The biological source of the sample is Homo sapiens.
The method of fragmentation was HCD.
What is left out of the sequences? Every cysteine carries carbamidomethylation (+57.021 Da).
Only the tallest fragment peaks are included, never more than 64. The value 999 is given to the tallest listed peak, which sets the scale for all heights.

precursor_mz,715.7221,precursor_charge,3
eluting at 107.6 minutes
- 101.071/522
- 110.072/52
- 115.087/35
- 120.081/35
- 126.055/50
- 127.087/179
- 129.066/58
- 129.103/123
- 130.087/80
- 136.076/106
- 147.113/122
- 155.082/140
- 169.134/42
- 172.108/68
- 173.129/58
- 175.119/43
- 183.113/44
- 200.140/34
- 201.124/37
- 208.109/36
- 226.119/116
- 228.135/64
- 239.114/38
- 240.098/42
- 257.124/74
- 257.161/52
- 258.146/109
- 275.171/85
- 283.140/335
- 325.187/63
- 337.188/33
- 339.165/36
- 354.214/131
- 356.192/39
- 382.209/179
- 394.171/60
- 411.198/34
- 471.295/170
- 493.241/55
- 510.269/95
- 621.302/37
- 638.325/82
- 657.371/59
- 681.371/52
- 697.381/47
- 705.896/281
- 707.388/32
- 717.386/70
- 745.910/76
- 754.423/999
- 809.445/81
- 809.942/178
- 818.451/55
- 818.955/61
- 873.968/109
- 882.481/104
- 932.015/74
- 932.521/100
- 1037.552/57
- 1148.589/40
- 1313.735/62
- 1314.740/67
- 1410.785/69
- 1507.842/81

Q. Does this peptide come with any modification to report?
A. None to report.

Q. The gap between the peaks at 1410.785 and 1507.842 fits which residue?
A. It works out to 97.057, which fits proline (P) (residue mass 97.053).

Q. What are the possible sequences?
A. GPQVQQPPPSNRFLQPVQK, 99%

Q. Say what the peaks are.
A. imm. Q at 101.071, imm. F at 120.081, a2 at 127.087, y1-H2O at 129.103, y1-NH3 at 130.087, y1 at 147.113, b2 at 155.082, int QV-CO at 200.140, int PQ at 226.119, int QV at 228.135, int QQ at 257.124, y2-H2O at 257.161, y2-NH3 at 258.146, y2 at 275.171, b3 at 283.140, int PQV at 325.187, a4 at 354.214, int QVQ at 356.192, b4 at 382.209, y4 at 471.295, b5-NH3 at 493.241, b5 at 510.269, b6-NH3 at 621.302, b6 at 638.325, y11++ at 657.371, y12-NH3++ at 697.381, y12++ at 705.896, y13-NH3++ at 745.910, y13++ at 754.423, y14-H2O++ at 809.445, y14-NH3++ at 809.942, y14++ at 818.451, y14++ 13C at 818.955, y15-NH3++ at 873.968, y15++ at 882.481, y16++ at 932.015, y16++ 13C at 932.521, y11 at 1313.735, y11 13C at 1314.740, y12 at 1410.785, y13 at 1507.842